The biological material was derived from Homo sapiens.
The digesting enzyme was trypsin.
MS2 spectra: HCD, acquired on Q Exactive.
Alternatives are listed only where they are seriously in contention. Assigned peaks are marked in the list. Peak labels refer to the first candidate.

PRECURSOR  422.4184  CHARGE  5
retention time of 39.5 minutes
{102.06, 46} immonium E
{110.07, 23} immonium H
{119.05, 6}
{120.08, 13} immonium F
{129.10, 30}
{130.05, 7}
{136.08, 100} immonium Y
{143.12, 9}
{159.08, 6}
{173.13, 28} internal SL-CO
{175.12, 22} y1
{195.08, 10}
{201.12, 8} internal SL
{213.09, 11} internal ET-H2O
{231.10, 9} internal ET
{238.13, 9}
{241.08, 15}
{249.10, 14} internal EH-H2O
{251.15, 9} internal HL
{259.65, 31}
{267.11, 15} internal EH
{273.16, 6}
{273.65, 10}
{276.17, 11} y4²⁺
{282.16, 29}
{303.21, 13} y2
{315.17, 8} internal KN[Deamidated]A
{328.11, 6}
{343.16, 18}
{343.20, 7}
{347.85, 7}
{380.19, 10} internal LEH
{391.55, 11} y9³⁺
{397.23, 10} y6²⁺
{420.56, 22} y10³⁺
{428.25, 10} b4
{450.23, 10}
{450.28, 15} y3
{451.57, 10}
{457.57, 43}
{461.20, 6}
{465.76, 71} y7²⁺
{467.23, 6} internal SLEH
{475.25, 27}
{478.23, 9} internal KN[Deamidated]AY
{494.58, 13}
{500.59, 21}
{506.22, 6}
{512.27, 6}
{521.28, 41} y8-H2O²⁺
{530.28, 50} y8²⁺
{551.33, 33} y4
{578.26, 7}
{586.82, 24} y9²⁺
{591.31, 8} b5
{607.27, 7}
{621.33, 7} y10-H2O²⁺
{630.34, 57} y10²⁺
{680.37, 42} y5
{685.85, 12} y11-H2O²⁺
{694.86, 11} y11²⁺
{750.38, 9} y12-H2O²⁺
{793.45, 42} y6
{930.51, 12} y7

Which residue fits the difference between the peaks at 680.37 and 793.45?
For a gap of 113.08, the match is leucine or isoleucine (L/I), with residue mass 113.08.

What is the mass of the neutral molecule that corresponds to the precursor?
2107.056 Da [(m/z − 1.00728) × 5].

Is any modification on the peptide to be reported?
Yes. Modification(s): deamidation on N3.

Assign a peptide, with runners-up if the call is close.
* LKN[Deamidated]AYEESLEHLETFKR (prob. 95%)

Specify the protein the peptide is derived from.
Myosin-6 (MYH6, P13533), residues 1486 to 1502 (shared; other genes: 1).

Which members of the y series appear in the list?
y1, y2, y3, y4, y5, y6, y7, y8, y9, y10 and y11.

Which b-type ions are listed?
b4 and b5.

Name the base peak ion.
At m/z 136.08 the ion is immonium Y, which denotes the immonium ion of tyrosine.